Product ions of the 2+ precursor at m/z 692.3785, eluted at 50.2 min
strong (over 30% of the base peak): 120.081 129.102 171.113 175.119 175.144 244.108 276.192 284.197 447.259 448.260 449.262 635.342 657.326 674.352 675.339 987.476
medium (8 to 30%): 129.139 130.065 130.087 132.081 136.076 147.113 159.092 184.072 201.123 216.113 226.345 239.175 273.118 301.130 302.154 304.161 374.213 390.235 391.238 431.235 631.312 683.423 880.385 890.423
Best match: IGLIPSQELEER 99%
Mods: none; Calculated monoisotopic mass: 1382.7405 Da; Explained intensity: 21%; Bond coverage: 6 of 11; Precursor neutral mass: 1382.742 Da
Labelled peaks: {"175.119": "y1", "304.161": "y2", "890.423": "y7", "987.476": "y8", "171.113": "b2", "284.197": "b3", "657.326": "y5-H2O"}

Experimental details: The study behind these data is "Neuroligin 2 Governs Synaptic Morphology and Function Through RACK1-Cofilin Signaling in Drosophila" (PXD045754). Organism: Drosophila melanogaster. The sample: extract: affinity pull-down. Enzyme: trypsin. For these measurements the instrument was Q Exactive and fragmentation was done by HCD.